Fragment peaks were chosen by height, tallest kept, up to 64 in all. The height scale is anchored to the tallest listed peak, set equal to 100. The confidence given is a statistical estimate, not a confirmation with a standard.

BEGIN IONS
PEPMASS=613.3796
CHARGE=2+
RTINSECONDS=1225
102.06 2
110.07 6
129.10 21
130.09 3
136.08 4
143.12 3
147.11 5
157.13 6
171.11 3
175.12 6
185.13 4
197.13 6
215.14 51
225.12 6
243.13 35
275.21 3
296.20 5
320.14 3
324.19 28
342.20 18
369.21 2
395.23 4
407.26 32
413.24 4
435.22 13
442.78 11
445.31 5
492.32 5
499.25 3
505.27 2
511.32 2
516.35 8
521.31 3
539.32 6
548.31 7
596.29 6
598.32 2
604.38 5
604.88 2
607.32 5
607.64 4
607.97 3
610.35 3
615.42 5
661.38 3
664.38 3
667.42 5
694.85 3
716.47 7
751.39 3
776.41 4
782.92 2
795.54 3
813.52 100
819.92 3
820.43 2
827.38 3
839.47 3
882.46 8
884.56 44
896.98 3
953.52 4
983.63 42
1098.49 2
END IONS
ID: EIVAPTVAGLKK
Probability: 99%
Modifications: none; Elemental formula: C56H100N14O16; Explained intensity: 76%; Bond coverage: 9 of 11; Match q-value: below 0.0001; From protein: Phosphoribosylamine--glycine ligase (purD, B2UN65); Residues: 245-256; Species: Akkermansia muciniphila; Precursor neutral mass: 1224.745 Da; Order taken from the database: E1-I2, G9-L10
Annotated peaks: 147.11: y1, 275.21: y2, 445.31: y4, 516.35: y5, 615.42: y6, 716.47: y7, 813.52: y8, 407.26: y8++, 884.56: y9, 442.78: y9++, 983.63: y10, 492.32: y10++, 243.13: b2, 342.20: b3, 413.24: b4, 129.10: y1-H2O, 130.09: y1-NH3, 225.12: b2-H2O, 324.19: b3-H2O, 395.23: b4-H2O, 102.06: a1, 215.14: a2, 604.38: precursor-H2O++, 143.12: int VA-CO, 171.11: int VA, 369.21: int VAPT, 539.32: int PTVAGL

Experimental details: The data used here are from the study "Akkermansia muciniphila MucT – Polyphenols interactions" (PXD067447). Species: Akkermansia muciniphila ATCC BAA-835. Sample details: strain: MucT (ATCC BAA-835); material: cells; medium: basal medium; treatment: vehicle control; time: 12 h. The protease here was trypsin. The instrument in this experiment was Orbitrap Exploris 480; ions were fragmented by HCD.